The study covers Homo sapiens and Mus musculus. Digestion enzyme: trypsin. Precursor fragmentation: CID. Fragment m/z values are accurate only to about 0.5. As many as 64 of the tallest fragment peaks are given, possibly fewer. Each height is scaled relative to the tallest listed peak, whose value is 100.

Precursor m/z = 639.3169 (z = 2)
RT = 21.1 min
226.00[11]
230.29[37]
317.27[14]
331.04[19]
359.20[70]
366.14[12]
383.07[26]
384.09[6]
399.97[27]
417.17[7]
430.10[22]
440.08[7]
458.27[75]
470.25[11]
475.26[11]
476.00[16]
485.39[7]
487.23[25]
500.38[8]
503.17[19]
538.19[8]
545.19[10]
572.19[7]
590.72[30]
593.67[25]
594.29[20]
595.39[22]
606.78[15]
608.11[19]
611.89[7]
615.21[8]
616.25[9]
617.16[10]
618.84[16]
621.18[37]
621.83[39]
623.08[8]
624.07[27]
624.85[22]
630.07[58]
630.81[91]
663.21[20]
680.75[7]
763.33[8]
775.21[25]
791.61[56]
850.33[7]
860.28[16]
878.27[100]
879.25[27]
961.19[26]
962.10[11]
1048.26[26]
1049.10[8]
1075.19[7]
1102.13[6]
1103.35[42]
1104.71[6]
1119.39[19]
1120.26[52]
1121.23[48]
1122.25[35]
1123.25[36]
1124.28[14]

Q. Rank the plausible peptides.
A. [+229.1629]-SWC[+57.0215]QSPQR (prob. 99%)

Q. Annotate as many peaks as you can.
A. [(317.27, "b(1)"), (383.07, "y(3)-NH3"), (384.09, "y(3)-NH3 isotope"), (399.97, "y(3)"), (475.26, "a(2)"), (485.39, "b(2)-H2O"), (487.23, "y(4)"), (503.17, "b(2)"), (615.21, "y(5)"), (630.07, "precursor-H2O++"), (663.21, "b(3)"), (763.33, "a(4)"), (775.21, "y(6)"), (850.33, "a(5)"), (860.28, "b(5)-H2O"), (878.27, "b(5)"), (879.25, "b(5) isotope"), (961.19, "y(7)"), (962.10, "y(7) isotope"), (1103.35, "b(7)")]